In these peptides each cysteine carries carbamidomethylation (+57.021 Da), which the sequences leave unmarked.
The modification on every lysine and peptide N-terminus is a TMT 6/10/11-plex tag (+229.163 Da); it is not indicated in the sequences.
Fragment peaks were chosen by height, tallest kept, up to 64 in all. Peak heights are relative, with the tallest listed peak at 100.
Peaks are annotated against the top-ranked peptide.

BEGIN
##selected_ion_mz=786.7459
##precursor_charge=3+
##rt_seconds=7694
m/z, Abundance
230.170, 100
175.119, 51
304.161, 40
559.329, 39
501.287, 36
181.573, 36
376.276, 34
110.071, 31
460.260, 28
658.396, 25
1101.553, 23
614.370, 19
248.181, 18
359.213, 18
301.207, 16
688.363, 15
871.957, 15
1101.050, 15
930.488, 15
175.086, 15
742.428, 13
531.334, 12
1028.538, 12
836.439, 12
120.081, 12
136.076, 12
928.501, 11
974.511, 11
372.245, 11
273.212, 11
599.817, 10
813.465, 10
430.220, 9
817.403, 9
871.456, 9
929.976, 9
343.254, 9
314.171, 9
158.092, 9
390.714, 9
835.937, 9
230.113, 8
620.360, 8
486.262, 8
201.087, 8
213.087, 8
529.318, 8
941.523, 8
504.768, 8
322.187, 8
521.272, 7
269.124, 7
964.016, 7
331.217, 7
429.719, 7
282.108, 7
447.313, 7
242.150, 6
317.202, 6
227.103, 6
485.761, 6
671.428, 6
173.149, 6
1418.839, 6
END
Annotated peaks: 158.092 [y(1)-NH3]; 175.119 [y(1)]; 230.170 [intact tag]; 273.212 [a(1)]; 301.207 [b(1)]; 304.161 [y(2)]; 314.171 [internal-AEL]; 372.245 [b(2)]; 501.287 [b(3)]; 614.370 [b(4)]; 688.363 [y(6)]; 742.428 [b(5)]; 813.465 [b(6)]; 817.403 [y(7)]; 835.937 [b(12) 2+]; 836.439 [b(12) 2+ 13C]; 871.456 [b(13) 2+]; 871.957 [b(13) 2+ 13C]; 930.488 [y(8)]; 941.523 [b(7)]
Best match: AAELQAQW(+15.99)ERLEALAEER
Probability: 0.70
Measured neutral mass: 2357.216 Da

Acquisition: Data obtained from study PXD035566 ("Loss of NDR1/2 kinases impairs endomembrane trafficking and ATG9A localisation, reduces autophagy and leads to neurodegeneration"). The sample material stems from Mus musculus. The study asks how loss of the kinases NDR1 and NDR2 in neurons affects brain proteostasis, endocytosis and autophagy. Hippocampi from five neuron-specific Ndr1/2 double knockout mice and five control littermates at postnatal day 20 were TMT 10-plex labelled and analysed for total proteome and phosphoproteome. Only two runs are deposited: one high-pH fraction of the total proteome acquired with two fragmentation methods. The sample: strain: C57BL/6J background; material: hippocampus; time: postnatal day 20; extract: total proteome (phospho-enrichment flow-through), high-pH reversed-phase fraction; tmt mix: 5 control and 5 Ndr1/2 double knockout hippocampi; fraction: high-pH fraction 4. Digestion was done with trypsin. Acquired on Orbitrap Eclipse with HCD.